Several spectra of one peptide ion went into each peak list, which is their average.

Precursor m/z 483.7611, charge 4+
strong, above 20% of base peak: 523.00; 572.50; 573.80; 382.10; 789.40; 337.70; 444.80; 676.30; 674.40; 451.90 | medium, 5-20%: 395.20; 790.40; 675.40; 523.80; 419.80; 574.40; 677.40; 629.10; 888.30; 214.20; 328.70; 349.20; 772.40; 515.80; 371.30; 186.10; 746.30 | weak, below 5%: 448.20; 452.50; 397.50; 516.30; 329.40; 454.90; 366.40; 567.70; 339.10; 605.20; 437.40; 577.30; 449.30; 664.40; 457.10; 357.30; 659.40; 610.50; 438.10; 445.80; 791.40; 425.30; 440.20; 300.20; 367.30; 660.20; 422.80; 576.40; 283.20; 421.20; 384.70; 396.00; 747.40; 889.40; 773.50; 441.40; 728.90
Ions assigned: {"577.30": "y5", "674.40": "y6 +P", "337.70": "y6++", "451.90": "y8++ +LD", "523.00": "y10++ +AA", "382.10": "y11+++ +V", "629.10": "y12++ +I", "419.80": "y12+++", "664.40": "y13++ +A", "728.90": "y14++ +E", "573.80": "y16+++ +FD", "214.20": "b2 +NV", "605.20": "b5 +FDE", "676.30": "b6 +A", "888.30": "b8 +IV", "444.80": "b8++", "515.80": "b10++ +AA", "186.10": "a2", "395.20": "y7++ or b7++", "572.50": "y11++ or b11++", "789.40": "y7 or b7", "677.40": "b6 isotope", "889.40": "b8 isotope"}
Rank 1: NVFDEAIVAALDPPVPHK
Assignment confidence: very strong
Modified residues: none; Molecular formula: C89H138N22O26; Calculated mass: 1931.0153 Da; Cleavages seen: 9 of 17; Taxon: Schizosaccharomyces pombe; Residues the ladder does not order: N1-V2, F3-D4, L11-D12, P14-K18

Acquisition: Taxonomy: Schizosaccharomyces pombe. Fragmentation type: CID. Fragment tolerance: 0.5 m/z.